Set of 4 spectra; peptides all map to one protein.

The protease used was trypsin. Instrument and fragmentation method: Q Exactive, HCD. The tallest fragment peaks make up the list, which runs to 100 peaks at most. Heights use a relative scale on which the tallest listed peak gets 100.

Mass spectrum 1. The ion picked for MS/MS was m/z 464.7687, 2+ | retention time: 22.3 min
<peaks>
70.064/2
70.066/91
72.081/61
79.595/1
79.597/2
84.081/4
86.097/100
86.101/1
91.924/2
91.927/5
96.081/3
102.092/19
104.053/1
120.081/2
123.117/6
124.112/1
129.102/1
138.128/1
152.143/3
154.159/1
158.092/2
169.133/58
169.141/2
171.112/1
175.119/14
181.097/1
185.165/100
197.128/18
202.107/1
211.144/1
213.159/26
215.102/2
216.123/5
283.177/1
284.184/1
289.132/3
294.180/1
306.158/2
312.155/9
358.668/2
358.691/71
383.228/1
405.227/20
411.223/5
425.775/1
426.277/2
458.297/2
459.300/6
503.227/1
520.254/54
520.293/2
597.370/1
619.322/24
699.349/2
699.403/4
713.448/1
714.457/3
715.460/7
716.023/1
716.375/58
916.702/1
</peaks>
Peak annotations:
175.119: y1+ +R
306.158: y2+ +M
405.227: y3+ +V
520.254: y4+ +D
619.322: y5+ +V
716.375: y6+ +P
358.691: y6++
213.159: b2+ +VL
158.092: y1-NH3+
289.132: y2-NH3+
503.227: y4-NH3+
699.349: y6-NH3+
185.165: a2+
169.133: int. PV-CO
197.128: int. PV
211.144: int. LP
215.102: int. VD
312.155: int. PVD
411.223: int. PVDV
70.066: immonium P
72.081: immonium V
86.097: immonium L/I
104.053: immonium M
Putative peptide: VLPVDVMR
Confidence: 99%
Other possibilities: none

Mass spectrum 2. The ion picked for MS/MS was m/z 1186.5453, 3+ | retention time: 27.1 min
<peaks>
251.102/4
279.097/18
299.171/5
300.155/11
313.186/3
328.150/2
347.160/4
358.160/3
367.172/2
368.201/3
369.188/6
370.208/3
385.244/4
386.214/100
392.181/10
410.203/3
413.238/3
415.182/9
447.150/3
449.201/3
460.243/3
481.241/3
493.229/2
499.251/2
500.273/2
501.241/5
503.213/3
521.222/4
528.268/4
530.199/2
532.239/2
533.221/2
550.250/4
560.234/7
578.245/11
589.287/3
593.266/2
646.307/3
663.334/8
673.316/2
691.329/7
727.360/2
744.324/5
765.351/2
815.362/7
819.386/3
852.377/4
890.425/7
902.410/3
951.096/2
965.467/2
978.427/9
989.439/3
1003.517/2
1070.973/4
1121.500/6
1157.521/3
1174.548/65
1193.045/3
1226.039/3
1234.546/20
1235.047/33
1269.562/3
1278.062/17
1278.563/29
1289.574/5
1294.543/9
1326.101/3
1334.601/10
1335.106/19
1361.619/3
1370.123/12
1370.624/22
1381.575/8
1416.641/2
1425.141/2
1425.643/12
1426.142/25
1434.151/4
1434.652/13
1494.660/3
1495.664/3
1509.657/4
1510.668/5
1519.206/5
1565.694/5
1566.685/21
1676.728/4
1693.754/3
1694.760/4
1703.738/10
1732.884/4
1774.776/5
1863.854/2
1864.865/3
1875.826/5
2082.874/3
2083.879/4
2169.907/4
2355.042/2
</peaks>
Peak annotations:
386.214: y3+ +PNR
501.241: y4+ +D
744.324: y6+ +NE
815.362: y7+ +A
978.427: y8+ +Y
1174.548: y10+ +PV
1289.574: y11+ +D
1509.657: y13+ +GY
1566.685: y14+ +G
1703.738: y15+ +H
852.377: y15++
1774.776: y16+ +A
1875.826: y17+ +T
1070.973: y19++ +HQ
1121.500: y20++ +T
1234.546: y22++ +PE
1278.062: y23++ +S
1334.601: y24++ +L
1370.123: y25++ +A
1434.151: y26++ +Q
1519.206: y28++ +GI
279.097: b2+ +YD
392.181: b3+ +L
521.222: b4+ +E
578.245: b5+ +G
691.329: b6+ +I
819.386: b7+ +Q
890.425: b8+ +A
1003.517: b9+ +L
368.201: y3-H2O+
369.188: y3-NH3+
1157.521: y10-NH3+
1226.039: y22-NH3++
1326.101: y24-NH3++
1361.619: y25-NH3++
1425.141: y26-H2O++
1425.643: y26-NH3++
503.213: b4-H2O+
560.234: b5-H2O+
673.316: b6-H2O+
251.102: a2+
493.229: a4+
550.250: a5+
663.334: a6+
299.171: int. GIQ
300.155: int. LEG
313.186: int. IQA
328.150: int. PET
358.160: int. DLE
367.172: int. THQ
370.208: int. GIQA
413.238: int. LEGI
415.182: int. DLEG
593.266: int. PETHQ
1235.047: y22++ isotope
1278.563: y23++ isotope
1335.106: y24++ isotope
1370.624: y25++ isotope
1426.142: y26-NH3++ isotope
1434.652: y26++ isotope
1510.668: y13+ isotope
Putative peptide: YDLEGIQALSPETHQTAHGGYDPVYANEDPNR
Confidence: 99%
Other possibilities: none

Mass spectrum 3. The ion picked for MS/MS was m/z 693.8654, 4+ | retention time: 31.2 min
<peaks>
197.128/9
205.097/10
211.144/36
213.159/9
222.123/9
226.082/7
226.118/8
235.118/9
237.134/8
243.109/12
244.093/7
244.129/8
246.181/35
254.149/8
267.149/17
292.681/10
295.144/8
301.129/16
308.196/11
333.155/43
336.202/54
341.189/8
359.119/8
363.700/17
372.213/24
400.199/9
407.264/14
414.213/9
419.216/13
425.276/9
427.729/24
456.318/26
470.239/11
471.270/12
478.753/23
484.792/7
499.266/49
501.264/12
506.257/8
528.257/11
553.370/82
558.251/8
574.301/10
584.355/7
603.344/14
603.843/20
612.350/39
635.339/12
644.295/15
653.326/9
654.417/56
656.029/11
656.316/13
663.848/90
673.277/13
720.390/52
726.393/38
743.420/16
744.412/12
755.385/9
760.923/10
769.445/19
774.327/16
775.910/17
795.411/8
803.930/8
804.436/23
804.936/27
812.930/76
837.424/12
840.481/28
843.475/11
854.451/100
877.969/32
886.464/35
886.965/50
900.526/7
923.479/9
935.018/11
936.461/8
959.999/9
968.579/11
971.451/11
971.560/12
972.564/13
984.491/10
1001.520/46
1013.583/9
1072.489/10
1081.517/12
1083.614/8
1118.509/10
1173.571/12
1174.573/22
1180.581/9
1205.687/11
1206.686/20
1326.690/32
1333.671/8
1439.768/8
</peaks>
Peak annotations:
246.181: y2+ +VK
456.318: y4+ +PL
553.370: y5+ +P
654.417: y6+ +T
769.445: y7+ +D
840.481: y8+ +A
968.579: y9+ +K
484.792: y9++
635.339: y12++ +GED
1326.690: y13+ +G
663.848: y13++
1439.768: y14+ +I
720.390: y14++
812.930: y16++ +GQ
886.464: y17++ +F
959.999: y18++ +F
336.202: b3+ +VVH
499.266: b4+ +Y
612.350: b5+ +I
726.393: b6+ +N
363.700: b6++
854.451: b7+ +Q
427.729: b7++
1001.520: b8+ +F
501.264: b8++
1333.671: b11+ +FGQ
775.910: y15-NH3++
803.930: y16-H2O++
837.424: b7-NH3+
419.216: b7-NH3++
984.491: b8-NH3+
471.270: a4+
584.355: a5+
205.097: int. FG
211.144: int. PL
213.159: int. LV
226.082: int. GGE-H2O
237.134: int. VH
243.109: int. NQ
244.093: int. GGE
244.129: int. DK
267.149: int. FF-CO
295.144: int. FF
301.129: int. HY
308.196: int. PPL
333.155: int. FGQ
359.119: int. GGED
400.199: int. VHY
407.264: int. PPLV
414.213: int. HYI
528.257: int. HYIN
886.965: y17++ isotope
Putative peptide: VVHYINQFFGQIGGEDKADTPPLVK
Confidence: 99%
Other possibilities: none

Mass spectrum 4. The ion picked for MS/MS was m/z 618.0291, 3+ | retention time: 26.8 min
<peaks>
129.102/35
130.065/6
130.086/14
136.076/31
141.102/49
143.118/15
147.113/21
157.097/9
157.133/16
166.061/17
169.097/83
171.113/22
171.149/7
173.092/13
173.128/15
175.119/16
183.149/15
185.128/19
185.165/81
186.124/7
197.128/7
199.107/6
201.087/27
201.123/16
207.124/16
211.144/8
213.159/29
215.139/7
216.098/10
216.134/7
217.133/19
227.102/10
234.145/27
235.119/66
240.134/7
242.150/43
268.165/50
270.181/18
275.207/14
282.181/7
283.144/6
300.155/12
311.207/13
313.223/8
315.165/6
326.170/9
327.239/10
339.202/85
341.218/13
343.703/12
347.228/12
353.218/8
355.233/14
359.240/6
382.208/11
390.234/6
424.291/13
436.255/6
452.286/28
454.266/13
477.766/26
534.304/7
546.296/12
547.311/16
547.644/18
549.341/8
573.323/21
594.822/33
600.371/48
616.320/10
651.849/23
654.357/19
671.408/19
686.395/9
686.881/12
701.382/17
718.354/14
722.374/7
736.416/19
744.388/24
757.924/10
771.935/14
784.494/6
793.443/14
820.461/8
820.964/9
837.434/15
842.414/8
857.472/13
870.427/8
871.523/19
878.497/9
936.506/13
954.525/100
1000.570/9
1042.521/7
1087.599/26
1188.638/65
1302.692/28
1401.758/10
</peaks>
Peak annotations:
147.113: y1+ +K
234.145: y2+ +S
347.228: y3+ +L
573.323: y5+ +PE
744.388: y7+ +GN
857.472: y8+ +L
954.525: y9+ +P
477.766: y9++
546.296: y10++ +H
1188.638: y11+ +P
594.822: y11++
686.881: y13++ +AI
736.416: y14++ +V
771.935: y15++ +A
820.461: y16++ +P
547.311: y16+++
213.159: b2+ +IV
129.102: y1-H2O+
130.086: y1-NH3+
216.134: y2-H2O+
936.506: y9-H2O+
185.165: a2+
242.150: int. AVA
268.165: int. VPA
282.181: int. AIP
339.202: int. PAVA
355.233: int. AVAI
382.208: int. PLGN
452.286: int. PAVAI
549.341: int. PAVAIP
616.320: int. PHPLGN
547.644: y16+++ isotope
820.964: y16++ isotope
Putative peptide: IVPAVAIPHPLGNPELSK
Confidence: 99%
Other possibilities: none

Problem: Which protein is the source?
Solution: Glycine reductase complex component B subunit gamma (Selenoprotein PB gamma) (COPRO5265_0224, B5Y746, Coprothermobacter proteolyticus).

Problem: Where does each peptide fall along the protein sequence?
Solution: VVHYINQFFGQIGGEDKADTPPLVK (4-28), YDLEGIQALSPETHQTAHGGYDPVYANEDPNR (256-287), VLPVDVMR (288-295), IVPAVAIPHPLGNPELSK (387-404).

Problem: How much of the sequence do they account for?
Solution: Covered: 83 of 435 residues = 19%.